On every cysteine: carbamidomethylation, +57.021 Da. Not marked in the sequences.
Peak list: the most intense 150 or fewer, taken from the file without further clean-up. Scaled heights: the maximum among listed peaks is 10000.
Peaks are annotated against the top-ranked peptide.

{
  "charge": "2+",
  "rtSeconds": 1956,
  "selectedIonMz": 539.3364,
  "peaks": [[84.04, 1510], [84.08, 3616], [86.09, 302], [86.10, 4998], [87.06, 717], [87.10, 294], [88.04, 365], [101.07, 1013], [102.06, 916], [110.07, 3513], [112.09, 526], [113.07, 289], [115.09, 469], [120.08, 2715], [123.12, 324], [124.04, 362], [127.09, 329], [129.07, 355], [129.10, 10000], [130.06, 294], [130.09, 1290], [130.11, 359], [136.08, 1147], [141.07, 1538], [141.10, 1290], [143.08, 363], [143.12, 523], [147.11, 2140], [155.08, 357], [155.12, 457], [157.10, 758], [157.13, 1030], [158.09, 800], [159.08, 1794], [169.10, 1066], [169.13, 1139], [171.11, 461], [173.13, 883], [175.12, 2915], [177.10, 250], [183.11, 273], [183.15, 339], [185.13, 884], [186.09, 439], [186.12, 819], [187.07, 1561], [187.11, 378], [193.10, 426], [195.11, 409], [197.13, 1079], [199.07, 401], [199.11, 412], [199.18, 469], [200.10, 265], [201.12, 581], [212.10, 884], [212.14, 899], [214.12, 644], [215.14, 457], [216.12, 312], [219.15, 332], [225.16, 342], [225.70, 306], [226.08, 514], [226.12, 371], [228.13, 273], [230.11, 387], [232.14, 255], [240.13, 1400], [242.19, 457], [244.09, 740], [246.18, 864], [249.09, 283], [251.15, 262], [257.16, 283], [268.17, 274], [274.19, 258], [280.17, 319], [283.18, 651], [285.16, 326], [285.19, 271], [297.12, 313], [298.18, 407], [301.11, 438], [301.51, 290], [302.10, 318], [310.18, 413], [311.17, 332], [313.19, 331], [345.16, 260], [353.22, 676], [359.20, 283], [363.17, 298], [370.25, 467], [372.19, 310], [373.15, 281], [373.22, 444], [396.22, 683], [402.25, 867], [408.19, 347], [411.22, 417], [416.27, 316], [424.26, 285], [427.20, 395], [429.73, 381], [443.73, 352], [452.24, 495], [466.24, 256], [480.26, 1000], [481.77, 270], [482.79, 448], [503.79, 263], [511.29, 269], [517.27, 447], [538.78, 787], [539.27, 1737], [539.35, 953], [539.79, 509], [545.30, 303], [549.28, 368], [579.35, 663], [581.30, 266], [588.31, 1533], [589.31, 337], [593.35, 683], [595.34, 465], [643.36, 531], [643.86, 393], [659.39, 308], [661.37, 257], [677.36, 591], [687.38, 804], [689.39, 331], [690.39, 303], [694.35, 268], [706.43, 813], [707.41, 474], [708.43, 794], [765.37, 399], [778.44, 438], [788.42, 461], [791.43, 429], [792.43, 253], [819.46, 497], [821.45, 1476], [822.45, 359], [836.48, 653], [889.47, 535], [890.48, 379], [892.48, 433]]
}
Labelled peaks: 147.11 y1, 310.18 y2, 411.22 y3, 595.34 y5, 298.18 y5²⁺, 708.43 y6, 836.48 y7, 482.79 y8²⁺, 242.19 b2, 370.25 b3, 129.10 y1-H2O, 130.09 y1-NH3, 819.46 y7-NH3, 225.16 b2-NH3, 353.22 b3-NH3, 84.04 Q-NH3 immonium, 84.08 K-NH3 immonium, 86.10 L/I immonium, 101.07 Q immonium, 136.08 Y immonium, 87.10 L/I immonium 13C, 130.11 y1-H2O 13C
Possible peptides:
1. LKQIALTYK (99%)
Modified residues: none | Theoretical neutral mass: 1076.6594 Da | Precursor mass error: -1.1 ppm | Matched intensity: 30% | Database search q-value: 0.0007 | Protein match: DUF4191 domain-containing protein (OGH68_09685, A0ABY6I4H3) | Residues: 19-27 | Organism: Streptomyces peucetius | Precursor neutral mass: 1076.658 Da | Stretches of unproven order: A5-L6
Looks chimeric with: AGTVPVTVTEKDGALR, 3+, precursor 538.63. Ions: 129.07 b2, 175.12 y1, 230.11 b3, 659.39 y6, 788.42 y7, 889.47 y8

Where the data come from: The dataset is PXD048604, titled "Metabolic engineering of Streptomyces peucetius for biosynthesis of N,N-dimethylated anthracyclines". Derived from Streptomyces peucetius subsp. caesius. The digestion used trypsin. Setup: Q Exactive HF, HCD.